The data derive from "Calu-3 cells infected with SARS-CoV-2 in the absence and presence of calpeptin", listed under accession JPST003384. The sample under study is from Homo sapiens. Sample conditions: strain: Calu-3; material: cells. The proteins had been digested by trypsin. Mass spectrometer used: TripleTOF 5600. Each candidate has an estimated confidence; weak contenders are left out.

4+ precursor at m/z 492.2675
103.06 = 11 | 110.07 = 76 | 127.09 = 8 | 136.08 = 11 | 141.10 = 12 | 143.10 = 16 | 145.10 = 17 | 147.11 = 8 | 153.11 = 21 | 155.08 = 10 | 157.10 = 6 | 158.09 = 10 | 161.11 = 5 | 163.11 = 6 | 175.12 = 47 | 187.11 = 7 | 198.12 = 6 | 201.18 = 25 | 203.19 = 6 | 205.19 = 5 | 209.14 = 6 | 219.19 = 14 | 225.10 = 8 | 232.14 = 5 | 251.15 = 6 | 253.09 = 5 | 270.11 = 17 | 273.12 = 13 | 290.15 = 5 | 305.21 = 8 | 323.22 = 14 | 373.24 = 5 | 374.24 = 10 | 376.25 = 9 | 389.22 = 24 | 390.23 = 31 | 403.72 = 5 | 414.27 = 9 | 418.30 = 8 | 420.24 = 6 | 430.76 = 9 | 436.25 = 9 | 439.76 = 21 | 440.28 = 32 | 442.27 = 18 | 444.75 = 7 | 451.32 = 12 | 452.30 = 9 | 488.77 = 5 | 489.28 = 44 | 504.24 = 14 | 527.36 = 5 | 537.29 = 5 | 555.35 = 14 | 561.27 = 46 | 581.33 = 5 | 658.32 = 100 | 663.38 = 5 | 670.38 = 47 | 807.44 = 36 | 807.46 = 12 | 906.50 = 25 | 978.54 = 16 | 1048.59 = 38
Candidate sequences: {"[iTRAQ8plex]-HLDHVAALFPGDVDR": "almost certain"}
PTMs: an iTRAQ 8-plex tag on the N-terminus | Elemental formula: C81[13C]7H136N25[15N]O25 | Precursor mass error: +1.7 ppm | Species: Homo sapiens | Observed mass: 1965.041 Da
Fragment annotation:
103.06 = 11 "?" | 110.07 = 76 "imm. H" | 127.09 = 8 "int. PG-CO" | 136.08 = 11 "?" | 141.10 = 12 "?" | 143.10 = 16 "?" | 145.10 = 17 "?" | 147.11 = 8 "?" | 153.11 = 21 "?" | 155.08 = 10 "int. PG" | 157.10 = 6 "?" | 158.09 = 10 "y1-NH3" | 161.11 = 5 "?" | 163.11 = 6 "?" | 175.12 = 47 "y1" | 187.11 = 7 "?" | 198.12 = 6 "?" | 201.18 = 25 "?" | 203.19 = 6 "?" | 205.19 = 5 "?" | 209.14 = 6 "?" | 219.19 = 14 "?" | 225.10 = 8 "int. DH-CO" | 232.14 = 5 "?" | 251.15 = 6 "?" | 253.09 = 5 "int. DH" | 270.11 = 17 "int. PGD" | 273.12 = 13 "y2-NH3" | 290.15 = 5 "y2" | 305.21 = 8 "cleaved tag" | 323.22 = 14 "?" | 373.24 = 5 "?" | 374.24 = 10 "?" | 376.25 = 9 "?" | 389.22 = 24 "y3" | 390.23 = 31 "?" | 403.72 = 5 "?" | 414.27 = 9 "a1" | 418.30 = 8 "?" | 420.24 = 6 "?" | 430.76 = 9 "?" | 436.25 = 9 "?" | 439.76 = 21 "?" | 440.28 = 32 "?" | 442.27 = 18 "b1" | 444.75 = 7 "b5-H2O 2+" | 451.32 = 12 "?" | 452.30 = 9 "?" | 488.77 = 5 "?" | 489.28 = 44 "b6 2+" | 504.24 = 14 "y4" | 527.36 = 5 "a2" | 537.29 = 5 "?" | 555.35 = 14 "b2" | 561.27 = 46 "y5" | 581.33 = 5 "b8 2+" | 658.32 = 100 "y6" | 663.38 = 5 "?" | 670.38 = 47 "b3" | 807.44 = 36 "b4" | 807.46 = 12 "?" | 906.50 = 25 "b5" | 978.54 = 16 "?" | 1048.59 = 38 "b7"